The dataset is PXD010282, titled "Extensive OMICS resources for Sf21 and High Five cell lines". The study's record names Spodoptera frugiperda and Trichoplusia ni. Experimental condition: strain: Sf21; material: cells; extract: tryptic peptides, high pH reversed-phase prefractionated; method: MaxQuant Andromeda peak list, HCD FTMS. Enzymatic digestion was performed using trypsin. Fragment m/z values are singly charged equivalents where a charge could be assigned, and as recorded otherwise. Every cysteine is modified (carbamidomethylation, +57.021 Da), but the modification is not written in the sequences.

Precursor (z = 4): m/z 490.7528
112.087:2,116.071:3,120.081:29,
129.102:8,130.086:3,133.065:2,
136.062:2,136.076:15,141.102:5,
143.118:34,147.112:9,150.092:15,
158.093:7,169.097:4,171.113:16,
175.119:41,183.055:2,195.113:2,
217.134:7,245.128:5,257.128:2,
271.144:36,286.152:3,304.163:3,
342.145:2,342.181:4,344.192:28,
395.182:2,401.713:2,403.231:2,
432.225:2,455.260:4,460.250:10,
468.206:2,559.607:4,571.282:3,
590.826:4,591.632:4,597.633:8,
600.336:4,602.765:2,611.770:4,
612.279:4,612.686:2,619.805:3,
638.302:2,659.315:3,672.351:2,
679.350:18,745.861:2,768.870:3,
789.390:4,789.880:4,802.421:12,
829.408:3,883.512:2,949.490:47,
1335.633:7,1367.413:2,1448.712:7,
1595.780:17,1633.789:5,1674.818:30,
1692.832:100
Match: VAPPFILGYLVYEGVER with a calcium ion in place of two protons (+37.947 Da) (unlocalised)
ID confidence: high
From protein: Cytochrome b-c1 complex subunit 8 (LOC118263315, A0A2H1VN79) | Position in protein: 49-65 | Precursor neutral mass: 1958.982 Da
Fragment assignments:
112.087:2 = R-NH3 immonium,116.071:3 = none,120.081:29 = F immonium,
129.102:8 = none,130.086:3 = none,133.065:2 = none,
136.062:2 = none,136.076:15 = Y immonium,141.102:5 = internal AP-CO,
143.118:34 = a2,147.112:9 = none,150.092:15 = none,
158.093:7 = y1-NH3,169.097:4 = internal AP,171.113:16 = b2,
175.119:41 = y1,183.055:2 = none,195.113:2 = internal PP,
217.134:7 = internal PF-CO,245.128:5 = internal PF,257.128:2 = none,
271.144:36 = none,286.152:3 = y2-H2O,304.163:3 = y2,
342.145:2 = none,342.181:4 = internal PPF,344.192:28 = none,
395.182:2 = none,401.713:2 = none,403.231:2 = y3,
432.225:2 = none,455.260:4 = none,460.250:10 = y4,
468.206:2 = none,559.607:4 = none,571.282:3 = none,
590.826:4 = none,591.632:4 = none,597.633:8 = none,
600.336:4 = none,602.765:2 = y10-H2O^2+,611.770:4 = y10^2+,
612.279:4 = none,612.686:2 = none,619.805:3 = none,
638.302:2 = none,659.315:3 = y11-H2O^2+,672.351:2 = none,
679.350:18 = none,745.861:2 = none,768.870:3 = none,
789.390:4 = y13-H2O^2+,789.880:4 = y13-NH3^2+,802.421:12 = none,
829.408:3 = none,883.512:2 = none,949.490:47 = none,
1335.633:7 = y11,1367.413:2 = none,1448.712:7 = y12,
1595.780:17 = y13,1633.789:5 = none,1674.818:30 = y14-H2O,
1692.832:100 = y14